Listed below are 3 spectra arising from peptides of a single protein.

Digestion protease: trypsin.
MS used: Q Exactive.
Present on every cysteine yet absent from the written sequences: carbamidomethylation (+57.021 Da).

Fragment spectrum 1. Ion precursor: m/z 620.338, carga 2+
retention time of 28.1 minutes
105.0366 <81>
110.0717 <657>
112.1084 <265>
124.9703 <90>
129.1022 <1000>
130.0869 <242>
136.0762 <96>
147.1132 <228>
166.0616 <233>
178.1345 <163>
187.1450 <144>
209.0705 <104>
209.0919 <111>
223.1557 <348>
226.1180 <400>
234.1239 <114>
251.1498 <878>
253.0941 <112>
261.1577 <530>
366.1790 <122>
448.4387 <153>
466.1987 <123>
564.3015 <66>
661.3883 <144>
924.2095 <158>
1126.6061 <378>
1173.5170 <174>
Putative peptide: LHDNVSVTLNK
Estimated probability: 99%
Marked peaks: 147.1132 y1 | 261.1577 y2 | 661.3883 y6 | 1126.6061 y10 | 251.1498 b2 | 366.1790 b3 | 129.1022 y1-H2O | 130.0869 y1-NH3 | 223.1557 a2 | 253.0941 int(HD) | 110.0717 imm H

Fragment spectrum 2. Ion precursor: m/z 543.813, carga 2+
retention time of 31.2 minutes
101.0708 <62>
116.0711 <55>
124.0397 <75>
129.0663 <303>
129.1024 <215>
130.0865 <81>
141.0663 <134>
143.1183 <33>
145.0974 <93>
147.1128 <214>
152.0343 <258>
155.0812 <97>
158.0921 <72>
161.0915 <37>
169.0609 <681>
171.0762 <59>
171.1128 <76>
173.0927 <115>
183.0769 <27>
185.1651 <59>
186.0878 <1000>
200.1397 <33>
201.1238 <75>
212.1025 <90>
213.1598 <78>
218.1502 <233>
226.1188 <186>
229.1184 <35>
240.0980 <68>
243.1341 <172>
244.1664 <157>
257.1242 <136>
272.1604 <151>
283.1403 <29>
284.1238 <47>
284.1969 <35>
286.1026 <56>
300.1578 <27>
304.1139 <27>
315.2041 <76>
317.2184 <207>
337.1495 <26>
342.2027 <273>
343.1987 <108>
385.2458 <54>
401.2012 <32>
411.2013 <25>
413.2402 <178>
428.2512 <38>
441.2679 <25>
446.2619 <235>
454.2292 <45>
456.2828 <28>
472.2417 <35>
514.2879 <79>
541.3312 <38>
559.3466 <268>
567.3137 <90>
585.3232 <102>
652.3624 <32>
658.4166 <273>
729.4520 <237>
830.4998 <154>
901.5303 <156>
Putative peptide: GQATAVIEVAK
Estimated probability: 99%
Marked peaks: 147.1128 y1 | 218.1502 y2 | 317.2184 y3 | 446.2619 y4 | 559.3466 y5 | 658.4166 y6 | 729.4520 y7 | 830.4998 y8 | 901.5303 y9 | 186.0878 b2 | 257.1242 b3 | 129.1024 y1-H2O | 130.0865 y1-NH3 | 200.1397 y2-H2O | 201.1238 y2-NH3 | 428.2512 y4-H2O | 541.3312 y5-H2O | 169.0609 b2-NH3 | 240.0980 b3-NH3 | 411.2013 b5-H2O | 158.0921 a2 | 143.1183 int(AV-CO) | 145.0974 int(AT-CO) | 155.0812 int(AT-H2O) | 171.1128 int(AV) | 173.0927 int(AT) | 185.1651 int(VI-CO) | 213.1598 int(VI) | 229.1184 int(EV) | 243.1341 int(IE) | 272.1604 int(TAV) | 284.1969 int(AVI) | 300.1578 int(EVA) | 342.2027 int(VIE) | 343.1987 int(ATAV) | 385.2458 int(TAVI) | 413.2402 int(AVIE) | 101.0708 imm Q

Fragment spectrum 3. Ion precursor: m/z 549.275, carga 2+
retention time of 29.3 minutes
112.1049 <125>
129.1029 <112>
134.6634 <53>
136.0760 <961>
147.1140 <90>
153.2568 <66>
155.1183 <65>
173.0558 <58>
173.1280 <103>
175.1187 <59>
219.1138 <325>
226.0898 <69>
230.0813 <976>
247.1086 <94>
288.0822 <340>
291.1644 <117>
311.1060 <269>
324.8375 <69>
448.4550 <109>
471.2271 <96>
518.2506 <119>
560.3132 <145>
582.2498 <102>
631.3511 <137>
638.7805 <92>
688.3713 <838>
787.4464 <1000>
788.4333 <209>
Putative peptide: YM[Oxidation]VGAGINTR
Estimated probability: 99%
Marked peaks: 175.1187 y1 | 560.3132 y5 | 631.3511 y6 | 688.3713 y7 | 787.4464 y8 | 311.1060 b2 | 247.1086 b2-CH4SO | 136.0760 imm Y

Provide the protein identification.
Inosine 5-monophosphate dehydrogenase (guaB, S6A7W8, Treponema pedis).

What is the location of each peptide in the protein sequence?
YMVGAGINTR (232-241), GQATAVIEVAK (330-340), LHDNVSVTLNK (443-453).

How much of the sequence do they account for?
Coverage by residue: 32 of 504 (6%).